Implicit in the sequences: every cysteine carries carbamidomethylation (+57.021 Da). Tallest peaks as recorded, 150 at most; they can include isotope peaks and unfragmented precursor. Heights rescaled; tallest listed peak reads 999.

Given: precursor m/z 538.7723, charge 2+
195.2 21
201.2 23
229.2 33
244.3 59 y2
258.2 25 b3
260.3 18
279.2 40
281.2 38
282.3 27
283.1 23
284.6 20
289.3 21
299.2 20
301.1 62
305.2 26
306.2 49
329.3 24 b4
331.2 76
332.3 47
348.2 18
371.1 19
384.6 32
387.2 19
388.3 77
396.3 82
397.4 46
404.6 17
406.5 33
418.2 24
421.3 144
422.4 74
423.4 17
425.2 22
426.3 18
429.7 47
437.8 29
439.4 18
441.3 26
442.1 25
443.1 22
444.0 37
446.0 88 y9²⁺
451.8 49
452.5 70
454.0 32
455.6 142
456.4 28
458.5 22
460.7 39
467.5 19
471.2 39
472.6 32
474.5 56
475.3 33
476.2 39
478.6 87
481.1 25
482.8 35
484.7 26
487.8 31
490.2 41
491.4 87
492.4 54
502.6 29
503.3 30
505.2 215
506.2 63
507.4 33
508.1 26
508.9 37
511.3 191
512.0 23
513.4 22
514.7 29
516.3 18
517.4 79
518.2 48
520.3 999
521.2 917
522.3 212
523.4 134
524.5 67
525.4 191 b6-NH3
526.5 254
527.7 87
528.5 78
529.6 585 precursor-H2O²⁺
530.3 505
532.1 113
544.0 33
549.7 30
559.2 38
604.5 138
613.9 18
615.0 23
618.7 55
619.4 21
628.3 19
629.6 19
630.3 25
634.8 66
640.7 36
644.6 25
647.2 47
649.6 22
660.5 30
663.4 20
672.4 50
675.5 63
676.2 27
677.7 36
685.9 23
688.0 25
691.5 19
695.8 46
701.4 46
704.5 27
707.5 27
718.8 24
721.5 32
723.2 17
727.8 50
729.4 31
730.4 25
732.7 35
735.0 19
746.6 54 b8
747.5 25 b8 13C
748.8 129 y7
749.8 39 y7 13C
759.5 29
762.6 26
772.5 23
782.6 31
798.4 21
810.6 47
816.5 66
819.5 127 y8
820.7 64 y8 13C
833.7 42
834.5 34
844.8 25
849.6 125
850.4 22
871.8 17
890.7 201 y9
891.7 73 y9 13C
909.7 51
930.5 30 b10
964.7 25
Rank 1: GEAANVFGSPK
Probability: 0.99
Calculated mass: 1075.5298 Da
Precursor error: +0.2 ppm
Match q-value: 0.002
Peptide ends: one end was not made by the enzyme
Order taken from the database: G1-E2, N5-G8

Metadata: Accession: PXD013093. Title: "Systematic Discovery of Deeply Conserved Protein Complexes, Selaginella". The sample material stems from Selaginella moellendorffii. The sample: run type: fraction series; material: green tissue; extract: native protein extract, size exclusion chromatography; fraction: SEC fraction 33. Enzymatic digestion was performed using trypsin. MS instrument: Orbitrap Fusion Lumos. Fragment m/z values are accurate only to about 0.5.